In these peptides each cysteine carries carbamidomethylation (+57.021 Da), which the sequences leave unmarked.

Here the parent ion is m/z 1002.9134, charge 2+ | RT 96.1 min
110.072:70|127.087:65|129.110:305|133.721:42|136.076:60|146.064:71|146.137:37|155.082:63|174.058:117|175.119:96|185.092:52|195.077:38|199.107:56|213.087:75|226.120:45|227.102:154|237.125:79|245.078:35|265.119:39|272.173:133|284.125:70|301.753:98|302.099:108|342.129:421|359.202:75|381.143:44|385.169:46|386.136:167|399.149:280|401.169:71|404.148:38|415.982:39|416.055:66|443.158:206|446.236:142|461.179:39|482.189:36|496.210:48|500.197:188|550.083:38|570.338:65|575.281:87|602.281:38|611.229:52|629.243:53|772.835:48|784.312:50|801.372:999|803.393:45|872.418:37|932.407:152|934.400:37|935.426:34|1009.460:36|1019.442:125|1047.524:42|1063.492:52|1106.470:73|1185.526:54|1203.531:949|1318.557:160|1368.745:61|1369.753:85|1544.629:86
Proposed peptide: [+42.0106]-METGPEDPSSMPEESSPR [0.99]
Formula: C80H125N21O35S2
Theoretical neutral mass: 2003.8088 Da
Precursor error: +1.7 ppm
Share of listed intensity explained: 72%
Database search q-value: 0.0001
Protein match: Isoform 2 of Monoglyceride lipase (MGLL, Q99685-2)
Location: 1-18
Taxon: Homo sapiens
Observed mass: 2003.812 Da
Stretches of unproven order: E2-T3, P5-E6, P12-E13
What each peak is:
ion	m/z
y1+	175.12
y2+	272.17
y3+	359.20
y4+	446.24
y5+	575.28
y7+	801.37
y8+	932.41
y9+	1019.44
y10+	1106.47
y11+	1203.53
y11++	602.28
y12+	1318.56
y14+	1544.63
y14++	772.84
b1+	174.06
b3+	404.15
b4+	461.18
y11-H2O+	1185.53
b3-H2O+	386.14
b4-H2O+	443.16
a1+	146.06
internal GP-CO	127.09
internal GP	155.08
internal PS	185.09
internal PE-CO	199.11
internal DP	213.09
internal PE	227.10
internal ED	245.08
internal GPE	284.13
internal PED	342.13
internal ETGP	385.17
internal GPED	399.15
internal ESSP	401.17

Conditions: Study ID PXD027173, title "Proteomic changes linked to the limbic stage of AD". The sample was taken from Homo sapiens. The proteins underwent trypsin digestion. Fragmentation: HCD; instrument: Q Exactive HF.